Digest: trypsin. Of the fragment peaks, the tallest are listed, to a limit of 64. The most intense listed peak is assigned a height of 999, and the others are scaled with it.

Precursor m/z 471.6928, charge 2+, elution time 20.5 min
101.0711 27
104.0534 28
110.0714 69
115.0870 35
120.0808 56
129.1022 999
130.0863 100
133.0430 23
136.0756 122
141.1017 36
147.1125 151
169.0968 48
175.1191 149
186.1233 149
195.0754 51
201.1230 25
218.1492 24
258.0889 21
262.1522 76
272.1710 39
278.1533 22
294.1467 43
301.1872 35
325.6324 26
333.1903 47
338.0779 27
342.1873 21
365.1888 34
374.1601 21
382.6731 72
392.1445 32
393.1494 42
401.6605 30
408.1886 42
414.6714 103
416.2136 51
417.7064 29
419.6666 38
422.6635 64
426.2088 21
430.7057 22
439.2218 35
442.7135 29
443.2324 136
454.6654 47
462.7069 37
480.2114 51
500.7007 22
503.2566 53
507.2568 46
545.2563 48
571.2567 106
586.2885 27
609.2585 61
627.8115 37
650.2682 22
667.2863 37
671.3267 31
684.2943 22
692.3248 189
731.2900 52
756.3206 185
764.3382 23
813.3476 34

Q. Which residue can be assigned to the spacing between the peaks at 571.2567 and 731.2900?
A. Measured gap 160.0333 versus residue mass 160.0306: a match to cysteine (C) with carbamidomethylation.

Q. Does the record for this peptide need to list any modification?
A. Yes, it carries carbamidomethylation on C3 and oxidation on M6.

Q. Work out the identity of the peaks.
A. 147.1125 is y1 +K, 294.1467 is y2 +M(ox), 408.1886 is y3 +N, 571.2567 is y4 +Y, 731.2900 is y5 +C(cam), 414.6714 is y6^2 +P, 129.1022 is y1-H2O, 130.0863 is y1-NH3, 507.2568 is y4-CH4SO, 667.2863 is y5-CH4SO, 764.3382 is y6-CH4SO, 382.6731 is y6-CH4SO^2, 195.0754 is b2-NH3, 104.0534 is imm(M), 133.0430 is imm(C(cam)), 136.0756 is imm(Y)

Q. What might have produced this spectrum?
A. NPC(cam)YNM(ox)K (prob. 99%)